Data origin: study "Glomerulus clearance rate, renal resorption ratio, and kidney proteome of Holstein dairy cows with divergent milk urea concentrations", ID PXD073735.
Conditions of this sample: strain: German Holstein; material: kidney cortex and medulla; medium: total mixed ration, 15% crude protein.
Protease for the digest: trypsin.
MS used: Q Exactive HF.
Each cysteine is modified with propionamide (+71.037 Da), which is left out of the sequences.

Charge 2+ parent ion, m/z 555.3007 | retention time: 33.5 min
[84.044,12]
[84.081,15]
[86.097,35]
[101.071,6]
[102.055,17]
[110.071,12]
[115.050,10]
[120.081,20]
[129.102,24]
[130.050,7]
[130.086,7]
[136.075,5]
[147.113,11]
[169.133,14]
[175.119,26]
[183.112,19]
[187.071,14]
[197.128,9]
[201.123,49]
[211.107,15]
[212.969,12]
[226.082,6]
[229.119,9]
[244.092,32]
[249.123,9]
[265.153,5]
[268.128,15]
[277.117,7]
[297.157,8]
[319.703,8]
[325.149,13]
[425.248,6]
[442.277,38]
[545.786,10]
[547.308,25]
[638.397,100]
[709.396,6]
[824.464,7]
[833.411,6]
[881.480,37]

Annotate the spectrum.
175.119: y1 +R
442.277: y4 +PVA
638.397: y6 +PV
319.703: y6 2+
824.464: y8 +GE
881.480: y9 +G
229.119: b2 +EV
425.248: y4-NH3
211.107: b2-H2O
268.128: b3-H2O
325.149: b4-H2O
102.055: a1
201.123: a2
115.050: int GG
169.133: int PV-CO
187.071: int GE
197.128: int PV
226.082: int GGE-H2O
244.092: int GGE
84.044: immonium E-H2O

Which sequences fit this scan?
- EVGGEPVPVAR | 0.99